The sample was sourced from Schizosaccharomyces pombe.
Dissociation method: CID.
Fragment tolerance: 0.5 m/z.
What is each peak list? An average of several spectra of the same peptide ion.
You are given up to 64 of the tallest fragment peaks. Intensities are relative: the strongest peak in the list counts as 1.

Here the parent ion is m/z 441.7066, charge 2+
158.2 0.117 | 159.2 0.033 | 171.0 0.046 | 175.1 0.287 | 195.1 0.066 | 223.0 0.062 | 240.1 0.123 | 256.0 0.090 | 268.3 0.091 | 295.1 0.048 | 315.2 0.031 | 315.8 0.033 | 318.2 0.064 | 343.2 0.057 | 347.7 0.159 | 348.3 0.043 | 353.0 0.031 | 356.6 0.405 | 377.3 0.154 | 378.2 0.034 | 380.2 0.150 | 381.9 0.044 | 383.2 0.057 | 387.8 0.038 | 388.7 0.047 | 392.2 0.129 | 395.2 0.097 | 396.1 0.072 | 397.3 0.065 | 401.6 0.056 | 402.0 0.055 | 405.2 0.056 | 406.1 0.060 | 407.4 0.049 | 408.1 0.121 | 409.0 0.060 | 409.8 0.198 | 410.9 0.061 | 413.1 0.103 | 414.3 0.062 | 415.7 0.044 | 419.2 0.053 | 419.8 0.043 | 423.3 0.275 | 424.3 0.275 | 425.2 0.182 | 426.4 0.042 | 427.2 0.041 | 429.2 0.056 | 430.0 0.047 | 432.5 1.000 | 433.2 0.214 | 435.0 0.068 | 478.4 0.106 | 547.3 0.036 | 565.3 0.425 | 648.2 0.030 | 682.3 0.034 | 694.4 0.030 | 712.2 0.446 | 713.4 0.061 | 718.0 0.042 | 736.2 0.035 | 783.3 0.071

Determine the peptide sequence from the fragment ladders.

Precursor: m/z 441.7066; charge: 2+; neutral mass: 881.399 Da.

y ladder, starting at 19.018 for water plus a proton, read from the C-terminus:
y? 478.4: +459.4 = an unread stretch
y? 565.3: +86.9 = S
y? 712.2: +146.9 = tentatively F, or M(+15.99)
y? 783.3: +71.1 = A
Step from the last y ion to MH+: 99.1 = V

The b series goes from the N-terminus, and its starting value is a proton (1.007):
b2 171.0: +170.0 = a mass that would fit A + V, or G + L/I
b3 318.2: +147.2 = tentatively F, or M(+15.99)
b4 405.2: +87.0 = S
b? 736.2: +331.0 = an unread stretch
Delta (MH+ - H2O - last b): 128.2 = K/Q

The steps fix VA<gap 147.2>S<gap 331.0>(K/Q), where a mass stands for residues that they leave open.

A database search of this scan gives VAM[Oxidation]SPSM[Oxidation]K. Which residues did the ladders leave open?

- M[Oxidation]: calculated 147.035, observed 147.2
- PSM[Oxidation]: calculated 331.120, observed 331.0
Its calculated mass is 881.399 Da, and the precursor gives 881.399.

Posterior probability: 0.99
Ion assignments:
ion	m/z
b2+	171.0
y4++	240.1
b3+	318.2
y6-H2O++	347.7
y6++	356.6
y7++	392.2
b4+	405.2
parent-H2O++	432.5
y4+	478.4
y5-H2O+	547.3
y5+	565.3
y6+	712.2
b7+	736.2
y7+	783.3